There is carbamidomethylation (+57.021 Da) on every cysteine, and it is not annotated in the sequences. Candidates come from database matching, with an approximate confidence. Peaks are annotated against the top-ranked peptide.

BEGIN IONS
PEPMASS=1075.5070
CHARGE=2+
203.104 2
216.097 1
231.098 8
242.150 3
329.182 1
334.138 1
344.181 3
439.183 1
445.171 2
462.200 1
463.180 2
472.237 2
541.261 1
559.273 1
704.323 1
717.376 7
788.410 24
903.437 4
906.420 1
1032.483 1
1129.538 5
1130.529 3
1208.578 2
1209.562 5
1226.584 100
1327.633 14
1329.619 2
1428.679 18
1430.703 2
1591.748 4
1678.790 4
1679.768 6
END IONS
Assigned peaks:
203.104 a(2)
216.097 int(QS)
231.098 b(2)
242.150 int(IQ)
329.182 int(IQS)
344.181 b(3)
439.183 int(PPED)
472.237 b(4)
541.261 b(5)-H2O
559.273 b(5)
704.323 b(6)-H2O
717.376 y(7)
788.410 y(8)
903.437 y(9)
906.420 b(8)-H2O
1032.483 y(10)
1129.538 y(11)
1208.578 y(12)-H2O
1209.562 y(12)-NH3
1226.584 y(12)
1327.633 y(13)
1428.679 y(14)
1591.748 y(15)
1678.790 y(16)
Proposed peptide: TEIQSYTTPPEDAPSGMVAR (0.99)
PTMs: none; Matched intensity: 92%; Cleavages seen: 12 of 19; Measured neutral mass: 2148.999 Da

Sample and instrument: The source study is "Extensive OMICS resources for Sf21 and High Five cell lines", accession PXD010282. Species listed for the study: Spodoptera frugiperda and Trichoplusia ni. Sample conditions: strain: High Five; material: cells; extract: tryptic peptides, high pH reversed-phase prefractionated; method: MaxQuant Andromeda peak list, HCD FTMS. Protease: trypsin. Charge deconvolution was applied to those fragments whose charge was readable.